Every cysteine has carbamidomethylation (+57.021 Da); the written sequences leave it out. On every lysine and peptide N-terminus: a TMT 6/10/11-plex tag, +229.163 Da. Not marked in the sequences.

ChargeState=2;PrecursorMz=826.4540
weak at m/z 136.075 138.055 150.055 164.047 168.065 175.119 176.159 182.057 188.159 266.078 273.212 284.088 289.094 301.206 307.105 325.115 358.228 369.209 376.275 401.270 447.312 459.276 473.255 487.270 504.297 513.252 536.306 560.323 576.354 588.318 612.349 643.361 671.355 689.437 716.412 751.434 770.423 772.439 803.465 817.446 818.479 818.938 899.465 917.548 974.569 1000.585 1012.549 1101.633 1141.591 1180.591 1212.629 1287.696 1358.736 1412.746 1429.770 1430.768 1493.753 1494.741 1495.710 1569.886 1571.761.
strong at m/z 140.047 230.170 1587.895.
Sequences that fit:
- AGETM(+15.99)VELEAK 90%
Formula: C65[13C]8H124N14[15N]2O24S | Monoisotopic mass: 1650.8904 Da | Precursor mass error: +1.8 ppm | Matched intensity: 29% | Backbone bonds with an ion: 10 of 10 | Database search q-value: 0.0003 | Taxon: Nematostella vectensis | Precursor neutral mass: 1650.893 Da | Residues whose order the peaks leave open: none
Peak labels:
tag ion	230.170
a1+	273.212
b1+	301.206
b2+	358.228
y1+	376.275
y2+	447.312
y6++	459.276
b3+	487.270
a4+	560.323
y3+	576.354
b4+	588.318
b5-CH4SO+	671.355
y4+	689.437
b6-CH4SO+	770.423
p-H2O++	817.446
y5+	818.479
b7-CH4SO+	899.465
y6+	917.548
y7-CH4SO+	1000.585
b8-CH4SO+	1012.549
y8-CH4SO+	1101.633
b9-CH4SO+	1141.591
b10-CH4SO+	1212.629
y10-CH4SO+	1287.696

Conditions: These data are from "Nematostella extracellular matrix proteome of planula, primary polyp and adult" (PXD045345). Organism(s): Nematostella vectensis. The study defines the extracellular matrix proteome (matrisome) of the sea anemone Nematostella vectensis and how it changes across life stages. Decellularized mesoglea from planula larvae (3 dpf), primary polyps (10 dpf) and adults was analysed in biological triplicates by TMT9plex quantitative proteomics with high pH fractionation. Sample details: material: decellularized mesoglea (extracellular matrix). Enzyme: trypsin. Measurements were performed with Q Exactive as the instrument.